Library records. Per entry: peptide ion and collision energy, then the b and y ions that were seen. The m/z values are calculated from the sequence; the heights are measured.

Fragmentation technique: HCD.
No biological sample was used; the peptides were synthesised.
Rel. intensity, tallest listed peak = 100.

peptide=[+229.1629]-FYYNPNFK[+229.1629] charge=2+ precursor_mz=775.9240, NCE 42
376.276 35 y1+
377.239 100 b1+
523.344 25 y2+
540.302 54 b2+
637.387 8 y3+
703.365 21 b3+
734.440 42 y4+
817.408 21 b4+
848.483 7 y5+
914.461 1 b5+
1011.546 2 y6+
1028.504 2 b6+
1174.609 2 y7+

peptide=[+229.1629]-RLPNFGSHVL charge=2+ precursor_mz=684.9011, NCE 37
231.170 4 y2+
368.229 7 y3+
386.271 10 b1+
457.774 6 b6++
499.355 3 b2+
501.290 24 b7++
569.820 100 b8++
619.354 20 b9++
710.451 4 b4+
857.519 2 b5+
870.447 2 y8+
914.541 6 b6+
1001.573 26 b7+
1138.632 6 b8+

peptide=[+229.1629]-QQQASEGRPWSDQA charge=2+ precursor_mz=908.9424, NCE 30
358.229 9 b1+
486.287 5 b2+
557.794 9 b8++
614.346 9 b3+
685.383 9 b4+
703.305 9 y6+
800.389 100 b12++
864.419 14 b13++
901.458 14 b6+
916.427 14 y8+
1114.580 5 b8+
1132.502 9 y10+
1203.539 9 y11+
1331.597 5 y12+
1459.656 5 y13+